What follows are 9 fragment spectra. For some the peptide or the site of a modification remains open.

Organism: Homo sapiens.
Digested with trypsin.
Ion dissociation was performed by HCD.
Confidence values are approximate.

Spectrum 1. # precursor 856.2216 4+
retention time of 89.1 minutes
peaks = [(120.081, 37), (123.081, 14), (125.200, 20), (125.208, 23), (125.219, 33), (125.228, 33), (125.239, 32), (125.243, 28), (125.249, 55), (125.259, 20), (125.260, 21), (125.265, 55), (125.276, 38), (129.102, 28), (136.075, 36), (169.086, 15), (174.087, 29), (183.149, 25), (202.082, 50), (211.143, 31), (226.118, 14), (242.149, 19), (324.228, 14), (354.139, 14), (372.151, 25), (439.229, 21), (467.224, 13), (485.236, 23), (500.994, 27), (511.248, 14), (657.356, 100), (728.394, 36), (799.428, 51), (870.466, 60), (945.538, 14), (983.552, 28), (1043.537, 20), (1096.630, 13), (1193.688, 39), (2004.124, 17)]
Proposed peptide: NSSTIIQNPVETPKKDYSLLPLLAAAPQVGEK [fairly confident]
Matched intensity: 56%
Taxon: Homo sapiens
Identified fragments: {"y1-H2O": 129.102, "Imm-Y": 136.075, "a2": 174.087, "int. LP-CO": 183.149, "b2": 202.082, "int. LP": 211.143, "int. PQ": 226.118, "int. IQ": 242.149, "int. LLP": 324.228, "b4-H2O": 372.151, "int. QNPV": 439.229, "b5-H2O": 485.236, "int. PQVGE": 511.248, "y6": 657.356, "y7": 728.394, "y8": 799.428, "y9": 870.466, "y10": 983.552, "y11": 1096.630, "y12": 1193.688}

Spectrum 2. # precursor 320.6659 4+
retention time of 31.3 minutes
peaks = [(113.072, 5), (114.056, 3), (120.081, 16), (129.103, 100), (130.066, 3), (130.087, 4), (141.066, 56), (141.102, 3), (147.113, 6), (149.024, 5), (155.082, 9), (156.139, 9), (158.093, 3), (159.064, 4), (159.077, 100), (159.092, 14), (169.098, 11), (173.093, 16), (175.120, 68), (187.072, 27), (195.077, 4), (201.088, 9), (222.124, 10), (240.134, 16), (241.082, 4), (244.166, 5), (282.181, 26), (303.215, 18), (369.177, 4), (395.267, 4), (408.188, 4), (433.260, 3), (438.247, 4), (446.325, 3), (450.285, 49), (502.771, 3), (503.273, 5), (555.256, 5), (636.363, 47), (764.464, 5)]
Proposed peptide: ADAEEKWFKR [confident]
Matched intensity: 55%
Taxon: Homo sapiens
Identified fragments: {"Imm-F": 120.081, "y1-NH3": 158.093, "a2": 159.077, "Imm-W": 159.092, "int. AE-CO": 173.093, "y1": 175.120, "b2": 187.072, "int. AE": 201.088, "y2": 303.215, "y3-NH3": 433.260, "y6-H2O^2": 438.247, "y3": 450.285, "y7-H2O^2": 502.771, "y4": 636.363, "y5": 764.464}

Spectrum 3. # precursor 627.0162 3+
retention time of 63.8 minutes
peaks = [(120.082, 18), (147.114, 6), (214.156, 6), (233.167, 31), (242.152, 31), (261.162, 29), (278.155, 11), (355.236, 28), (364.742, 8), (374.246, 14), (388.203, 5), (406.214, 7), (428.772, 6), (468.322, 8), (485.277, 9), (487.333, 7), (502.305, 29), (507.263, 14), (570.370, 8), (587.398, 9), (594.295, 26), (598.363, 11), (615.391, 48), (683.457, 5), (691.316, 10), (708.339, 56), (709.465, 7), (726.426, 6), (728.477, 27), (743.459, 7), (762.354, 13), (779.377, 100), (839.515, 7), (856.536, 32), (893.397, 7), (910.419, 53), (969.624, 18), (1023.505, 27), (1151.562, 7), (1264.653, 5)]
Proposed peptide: FLIQILQLMANSTQMK [confident]
Matched intensity: 93%
Taxon: Homo sapiens
Identified fragments: {"Imm-F": 120.082, "y1": 147.114, "int. IQ-CO": 214.156, "a2": 233.167, "int. IQ": 242.152, "b2": 261.162, "y2": 278.155, "int. LIQ": 355.236, "b3": 374.246, "y3-H2O": 388.203, "y3": 406.214, "int. LIQI": 468.322, "b4-NH3": 485.277, "b4": 502.305, "y4": 507.263, "a5": 587.398, "y5": 594.295, "b5-NH3": 598.363, "b5": 615.391, "y6-NH3": 691.316, "y6": 708.339, "b6": 728.477, "y7-NH3": 762.354, "y7": 779.377, "b7-NH3": 839.515, "b7": 856.536, "y8-NH3": 893.397, "y8": 910.419, "b8": 969.624, "y9": 1023.505, "y10": 1151.562, "y11": 1264.653}

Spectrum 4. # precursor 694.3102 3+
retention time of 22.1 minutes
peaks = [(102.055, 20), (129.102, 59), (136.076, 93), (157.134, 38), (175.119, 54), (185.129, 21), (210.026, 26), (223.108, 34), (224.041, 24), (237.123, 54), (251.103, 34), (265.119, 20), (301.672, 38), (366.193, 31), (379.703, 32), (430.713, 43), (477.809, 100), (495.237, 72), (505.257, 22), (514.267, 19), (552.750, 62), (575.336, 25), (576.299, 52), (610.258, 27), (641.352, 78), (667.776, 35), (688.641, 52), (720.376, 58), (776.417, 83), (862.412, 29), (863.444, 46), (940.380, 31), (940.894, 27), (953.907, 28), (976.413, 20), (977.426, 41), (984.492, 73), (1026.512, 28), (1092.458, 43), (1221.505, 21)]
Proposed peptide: IAYQRN[Deamidated]DDDEEEAARER [leaning] / IAYQ[Deamidated]RNDDDEEEAARER [doubtful]
Too few site-determining ions to place the modification firmly.
Taxon: Homo sapiens
Identified fragments under the best match: {"Imm-E": 102.055, "Imm-Y": 136.076, "a2": 157.134, "y1": 175.119, "b2": 185.129, "y5^2": 301.672, "y6^2": 366.193, "y7^2": 430.713, "y8^2": 495.237, "y4-NH3": 514.267, "y9^2": 552.750, "y10^2": 610.258, "y11^2": 667.776, "precursor-NH3^3": 688.641, "b7": 862.412, "y15-NH3^2": 940.380, "b16^2": 953.907, "b8": 977.426, "b9": 1092.458, "b10": 1221.505}

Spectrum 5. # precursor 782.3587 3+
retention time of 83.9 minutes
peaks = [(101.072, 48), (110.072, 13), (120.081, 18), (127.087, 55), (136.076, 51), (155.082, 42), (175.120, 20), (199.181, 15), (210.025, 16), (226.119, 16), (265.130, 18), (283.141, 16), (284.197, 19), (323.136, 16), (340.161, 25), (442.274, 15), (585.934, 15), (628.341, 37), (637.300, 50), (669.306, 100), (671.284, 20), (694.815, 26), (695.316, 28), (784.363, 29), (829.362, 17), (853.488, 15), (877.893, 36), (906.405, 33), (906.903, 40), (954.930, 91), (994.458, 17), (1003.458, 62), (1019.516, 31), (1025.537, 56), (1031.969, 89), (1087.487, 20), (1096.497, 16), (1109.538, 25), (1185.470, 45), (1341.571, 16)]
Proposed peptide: GPQGPPGPPGDDGMRGEDGEIGPR [confident]
Matched intensity: 62%
Taxon: Homo sapiens
Identified fragments: {"Imm-Q": 101.072, "a2": 127.087, "b2": 155.082, "y1": 175.120, "int. PQ": 226.119, "b3-H2O": 265.130, "b3": 283.141, "b4-NH3": 323.136, "b4": 340.161, "y4": 442.274, "y6": 628.341, "y12^2": 637.300, "y13^2": 694.815, "y13^2 isotope": 695.316, "y16^2": 829.362, "y17^2": 877.893, "y18^2": 906.405, "y18^2 isotope": 906.903, "y19^2": 954.930, "y20-H2O^2": 994.458, "y20^2": 1003.458, "y21^2": 1031.969, "y22-NH3^2": 1087.487}

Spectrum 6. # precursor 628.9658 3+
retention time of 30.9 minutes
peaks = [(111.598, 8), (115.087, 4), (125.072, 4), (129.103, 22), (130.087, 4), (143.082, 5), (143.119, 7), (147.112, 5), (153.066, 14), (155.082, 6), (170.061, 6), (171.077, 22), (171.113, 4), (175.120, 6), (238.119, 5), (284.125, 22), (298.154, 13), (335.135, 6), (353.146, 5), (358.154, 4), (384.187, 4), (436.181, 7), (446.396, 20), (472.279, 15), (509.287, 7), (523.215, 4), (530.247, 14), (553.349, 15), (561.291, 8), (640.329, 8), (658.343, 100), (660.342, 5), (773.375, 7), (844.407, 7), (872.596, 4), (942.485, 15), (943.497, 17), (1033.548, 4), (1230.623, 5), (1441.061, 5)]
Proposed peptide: [Gln->pyro-Glu]-QATSTSGPASAVADPPSTEK [fairly confident]
Matched intensity: 44%
Taxon: Homo sapiens
Identified fragments: {"y1-H2O": 129.103, "y1-NH3": 130.087, "y1": 147.112, "a2": 155.082, "b3": 284.125, "b4-H2O": 353.146, "y5": 561.291, "y6-H2O": 640.329, "y6": 658.343, "y7": 773.375, "y8": 844.407}

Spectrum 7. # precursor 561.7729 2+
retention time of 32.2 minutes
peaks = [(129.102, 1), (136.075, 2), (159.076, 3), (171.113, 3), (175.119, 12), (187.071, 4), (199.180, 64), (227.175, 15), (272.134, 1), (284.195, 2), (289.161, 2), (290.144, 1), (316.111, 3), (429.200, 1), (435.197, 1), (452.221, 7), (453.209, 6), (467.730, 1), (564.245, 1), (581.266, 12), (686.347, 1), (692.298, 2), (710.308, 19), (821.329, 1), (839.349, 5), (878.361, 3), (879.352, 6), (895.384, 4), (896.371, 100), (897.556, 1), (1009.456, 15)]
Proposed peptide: ILGEEQ[Deamidated]YNR [leaning] / ILGEEQYN[Deamidated]R [doubtful]
Too few site-determining ions to place the modification firmly.
Taxon: Homo sapiens
Identified fragments under the best match: {"Imm-Y": 136.075, "int. GE-CO": 159.076, "int. LG": 171.113, "y1": 175.119, "int. GE": 187.071, "a2": 199.180, "b2": 227.175, "y2-NH3": 272.134, "b3": 284.195, "y2": 289.161, "int. GEE": 316.111, "int. LGEE": 429.200, "y3-NH3": 435.197, "y3": 452.221, "y4-NH3": 564.245, "y4": 581.266, "y5-H2O": 692.298, "y5": 710.308, "y6": 839.349, "y7-H2O": 878.361, "y7-NH3": 879.352, "y7": 896.371, "y8": 1009.456}

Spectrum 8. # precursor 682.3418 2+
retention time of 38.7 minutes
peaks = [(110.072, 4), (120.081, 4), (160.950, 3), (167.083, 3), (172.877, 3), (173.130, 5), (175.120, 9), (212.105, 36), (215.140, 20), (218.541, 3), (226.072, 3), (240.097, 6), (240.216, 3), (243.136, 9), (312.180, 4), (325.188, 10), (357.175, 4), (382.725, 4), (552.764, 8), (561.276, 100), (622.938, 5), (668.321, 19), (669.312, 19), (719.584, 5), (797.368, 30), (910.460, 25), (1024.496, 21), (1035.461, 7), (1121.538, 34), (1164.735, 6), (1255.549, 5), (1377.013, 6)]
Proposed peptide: LEPNLQ[Deamidated]AQMYR [leaning] / LEPNLQAQ[Deamidated]MYR [doubtful]
Too few site-determining ions to place the modification firmly.
Taxon: Homo sapiens
Identified fragments under the best match: {"y1": 175.120, "int. PN": 212.105, "a2": 215.140, "b2": 243.136, "int. PNL": 325.188, "y9-NH3^2": 552.764, "y9^2": 561.276, "y5": 668.321, "y6": 797.368, "y7": 910.460, "y8": 1024.496, "y9": 1121.538}

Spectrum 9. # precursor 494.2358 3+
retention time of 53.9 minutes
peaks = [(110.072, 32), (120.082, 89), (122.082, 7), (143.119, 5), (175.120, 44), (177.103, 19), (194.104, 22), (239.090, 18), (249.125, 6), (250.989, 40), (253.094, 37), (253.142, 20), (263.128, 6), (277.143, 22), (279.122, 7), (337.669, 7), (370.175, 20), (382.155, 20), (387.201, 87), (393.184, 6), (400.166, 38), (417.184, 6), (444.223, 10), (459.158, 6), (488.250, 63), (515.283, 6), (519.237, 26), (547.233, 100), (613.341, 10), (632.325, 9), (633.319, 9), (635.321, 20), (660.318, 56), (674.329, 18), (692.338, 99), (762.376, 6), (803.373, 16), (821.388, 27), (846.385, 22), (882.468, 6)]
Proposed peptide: HDFFLQ[Deamidated]GFTPDR [confident]
Matched intensity: 80%
Taxon: Homo sapiens
Identified fragments: {"Imm-H": 110.072, "Imm-F": 120.082, "y1": 175.120, "y3^2": 194.104, "int. FT": 249.125, "b2": 253.094, "y6-H2O^2": 337.669, "y3-NH3": 370.175, "b3-H2O": 382.155, "y3": 387.201, "b3": 400.166, "y4": 488.250, "a4": 519.237, "b4": 547.233, "a5": 632.325, "y5": 635.321, "b5": 660.318, "y6-H2O": 674.329, "y6": 692.338, "y7-H2O": 803.373, "y7": 821.388, "b7": 846.385}